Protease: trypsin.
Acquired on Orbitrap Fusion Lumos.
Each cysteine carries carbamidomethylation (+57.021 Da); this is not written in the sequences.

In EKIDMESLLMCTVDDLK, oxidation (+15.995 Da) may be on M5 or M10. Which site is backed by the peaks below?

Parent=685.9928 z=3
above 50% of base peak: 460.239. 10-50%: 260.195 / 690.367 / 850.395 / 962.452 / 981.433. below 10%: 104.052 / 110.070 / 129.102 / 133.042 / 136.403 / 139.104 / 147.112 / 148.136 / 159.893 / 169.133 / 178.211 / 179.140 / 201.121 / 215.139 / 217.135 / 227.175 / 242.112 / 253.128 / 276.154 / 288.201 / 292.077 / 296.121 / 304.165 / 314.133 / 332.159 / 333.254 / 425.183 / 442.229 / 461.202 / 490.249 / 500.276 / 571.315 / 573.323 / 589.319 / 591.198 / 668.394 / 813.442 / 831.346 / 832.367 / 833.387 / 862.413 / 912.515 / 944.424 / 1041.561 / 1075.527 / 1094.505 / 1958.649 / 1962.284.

The modification must be on M5, not on M10, to fit b8 at 962.452, y8 at 981.433 and b9 at 1075.527. The position is M5, as in EKIDM[+15.9949]ESLLMCTVDDLK.

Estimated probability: 0.99
Ions assigned: 104.052 is imm(M); 129.102 is y1-H2O; 133.042 is imm(C(cam)); 147.112 is y1; 260.195 is y2; 425.183 is b7^2; 490.249 is y4; 589.319 is y5; 690.367 is y6; 831.346 is b7-H2O; 832.367 is b14-H2O^2; 850.395 is y7; 962.452 is b8; 981.433 is y8; 1075.527 is b9; 1094.505 is y9